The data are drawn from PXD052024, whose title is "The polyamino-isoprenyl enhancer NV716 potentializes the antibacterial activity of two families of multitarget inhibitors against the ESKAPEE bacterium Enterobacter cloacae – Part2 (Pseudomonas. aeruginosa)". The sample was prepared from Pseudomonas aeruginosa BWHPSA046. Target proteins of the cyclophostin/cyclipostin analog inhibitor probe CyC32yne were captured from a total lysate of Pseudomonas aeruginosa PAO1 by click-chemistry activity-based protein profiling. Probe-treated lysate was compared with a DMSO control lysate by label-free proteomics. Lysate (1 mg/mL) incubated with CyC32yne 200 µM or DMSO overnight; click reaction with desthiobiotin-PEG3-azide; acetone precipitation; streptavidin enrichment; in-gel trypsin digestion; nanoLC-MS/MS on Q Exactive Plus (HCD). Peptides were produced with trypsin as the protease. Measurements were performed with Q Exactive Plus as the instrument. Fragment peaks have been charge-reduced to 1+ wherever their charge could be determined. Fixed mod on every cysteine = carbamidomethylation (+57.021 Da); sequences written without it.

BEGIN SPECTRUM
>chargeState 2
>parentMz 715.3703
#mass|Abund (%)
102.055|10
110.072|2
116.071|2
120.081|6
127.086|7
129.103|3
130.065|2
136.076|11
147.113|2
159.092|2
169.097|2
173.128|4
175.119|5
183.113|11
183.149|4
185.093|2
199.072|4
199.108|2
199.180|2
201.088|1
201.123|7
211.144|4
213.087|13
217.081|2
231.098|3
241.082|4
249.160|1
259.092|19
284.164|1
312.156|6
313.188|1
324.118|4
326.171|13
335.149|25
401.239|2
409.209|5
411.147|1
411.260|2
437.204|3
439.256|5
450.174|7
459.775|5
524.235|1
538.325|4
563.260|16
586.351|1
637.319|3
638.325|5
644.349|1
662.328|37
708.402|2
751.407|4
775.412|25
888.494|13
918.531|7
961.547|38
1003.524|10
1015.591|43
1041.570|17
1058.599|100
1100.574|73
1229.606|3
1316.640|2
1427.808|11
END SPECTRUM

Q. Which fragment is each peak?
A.
1100.574 → y9
662.328 → y5
775.412 → y6
335.149 → y2
563.260 → y4
213.087 → int PD
888.494 → y7
326.171 → int PDL
183.113 → b2-H2O
1003.524 → y8
102.055 → imm E
450.174 → y3
201.123 → b2
312.156 → b3-H2O
175.119 → y1
409.209 → b4-H2O
439.256 → int PDLL
173.128 → a2
538.325 → int PDLLV
199.072 → int SE-H2O
637.319 → b6-H2O
1229.606 → y10
217.081 → int SE
1316.640 → y11
185.093 → int PD-CO
524.235 → b5-H2O

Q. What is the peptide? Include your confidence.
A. LSEPDLLVLDCR
Match probability: 0.99

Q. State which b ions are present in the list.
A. b2.